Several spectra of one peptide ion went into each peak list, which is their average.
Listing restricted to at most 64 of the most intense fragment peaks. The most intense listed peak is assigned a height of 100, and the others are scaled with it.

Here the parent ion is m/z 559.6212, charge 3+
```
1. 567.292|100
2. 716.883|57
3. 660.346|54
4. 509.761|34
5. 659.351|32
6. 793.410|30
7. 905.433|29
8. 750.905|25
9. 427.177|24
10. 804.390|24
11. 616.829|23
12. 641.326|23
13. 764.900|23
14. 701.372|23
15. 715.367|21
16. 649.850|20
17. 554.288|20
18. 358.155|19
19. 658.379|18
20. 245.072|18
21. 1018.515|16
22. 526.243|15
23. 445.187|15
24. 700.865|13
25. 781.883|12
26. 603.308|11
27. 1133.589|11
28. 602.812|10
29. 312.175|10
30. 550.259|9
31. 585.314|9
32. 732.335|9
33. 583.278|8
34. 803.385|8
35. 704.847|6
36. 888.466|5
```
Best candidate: DELSVPDKPIDHSKP, probability 0.99
PTMs: none | Molecular formula: C73H117N19O26 | Calculated mass: 1675.8417 Da | Order taken from the database: D1-E2, P6-K8, P9-I10, D11-P15
Peak assignments:
```
1. 567.292|100 <y10++>
2. 716.883|57 <y13++>
3. 660.346|54 <y12++>
4. 509.761|34 <y9-H2O++>
5. 659.351|32 <none>
6. 793.410|30 <y7+>
7. 905.433|29 <none>
8. 750.905|25 <none>
9. 427.177|24 <b4-H2O+>
10. 804.390|24 <none>
11. 616.829|23 <y11++>
12. 641.326|23 <none>
13. 764.900|23 <none>
14. 701.372|23 <none>
15. 715.367|21 <none>
16. 649.850|20 <none>
17. 554.288|20 <none>
18. 358.155|19 <b3+>
19. 658.379|18 <none>
20. 245.072|18 <b2+>
21. 1018.515|16 <y9-H2O+>
22. 526.243|15 <b5-H2O+>
23. 445.187|15 <b4+>
24. 700.865|13 <none>
25. 781.883|12 <none>
26. 603.308|11 <none>
27. 1133.589|11 <y10+>
28. 602.812|10 <none>
29. 312.175|10 <none>
30. 550.259|9 <internal PIDHS>
31. 585.314|9 <none>
32. 732.335|9 <none>
33. 583.278|8 <y5+>
34. 803.385|8 <none>
35. 704.847|6 <none>
36. 888.466|5 <none>
```

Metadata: The sample derives from Zea mays. Note that fragmentation was by CID.